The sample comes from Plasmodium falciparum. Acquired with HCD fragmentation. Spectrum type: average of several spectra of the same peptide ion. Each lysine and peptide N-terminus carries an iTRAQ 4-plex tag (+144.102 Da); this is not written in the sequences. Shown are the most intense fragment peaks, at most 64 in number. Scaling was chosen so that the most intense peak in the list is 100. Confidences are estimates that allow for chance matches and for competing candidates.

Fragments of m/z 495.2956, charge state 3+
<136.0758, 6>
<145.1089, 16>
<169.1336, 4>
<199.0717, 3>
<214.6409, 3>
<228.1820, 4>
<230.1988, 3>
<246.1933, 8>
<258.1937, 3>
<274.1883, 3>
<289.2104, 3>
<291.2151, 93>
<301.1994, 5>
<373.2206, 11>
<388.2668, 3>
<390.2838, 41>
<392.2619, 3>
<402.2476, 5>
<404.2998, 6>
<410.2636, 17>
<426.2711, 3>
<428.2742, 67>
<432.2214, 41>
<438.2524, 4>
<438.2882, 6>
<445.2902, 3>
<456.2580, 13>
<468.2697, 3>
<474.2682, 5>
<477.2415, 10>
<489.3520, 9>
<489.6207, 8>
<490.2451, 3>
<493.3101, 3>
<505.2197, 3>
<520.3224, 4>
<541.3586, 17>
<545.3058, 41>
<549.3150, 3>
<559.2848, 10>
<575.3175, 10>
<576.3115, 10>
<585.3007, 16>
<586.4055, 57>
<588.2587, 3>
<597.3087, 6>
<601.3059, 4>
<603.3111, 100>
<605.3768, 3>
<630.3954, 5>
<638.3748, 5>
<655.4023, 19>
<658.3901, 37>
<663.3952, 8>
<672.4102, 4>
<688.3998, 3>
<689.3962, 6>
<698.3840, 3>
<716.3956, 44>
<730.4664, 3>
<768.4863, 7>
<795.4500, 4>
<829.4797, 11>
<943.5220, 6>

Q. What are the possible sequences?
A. IDTEILNIHK
Probability: 0.99

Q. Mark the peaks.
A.
291.22,y1 +K
428.27,y2 +H
214.64,y2^2
541.36,y3 +I
655.40,y4 +N
768.49,y5 +L
258.19,b1 +I
373.22,b2 +D
474.27,b3 +T
603.31,b4 +E
716.40,b5 +I
829.48,b6 +L
943.52,b7 +N
274.19,y1-17
410.26,y2-18
638.37,y4-17
456.26,b3-18
585.30,b4-18
698.38,b5-18
230.20,a1
575.32,a4
688.40,a5
489.62,precursor-17^3
145.11,tag ion

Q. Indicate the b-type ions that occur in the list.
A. b1, b2, b3, b4, b5, b6 and b7.

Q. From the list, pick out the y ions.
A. y1, y2, y3, y4 and y5.

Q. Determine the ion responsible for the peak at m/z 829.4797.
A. The peak at m/z 829.4797 is the ion b6, which here means the first 6 residues (IDTEIL), charge 1+.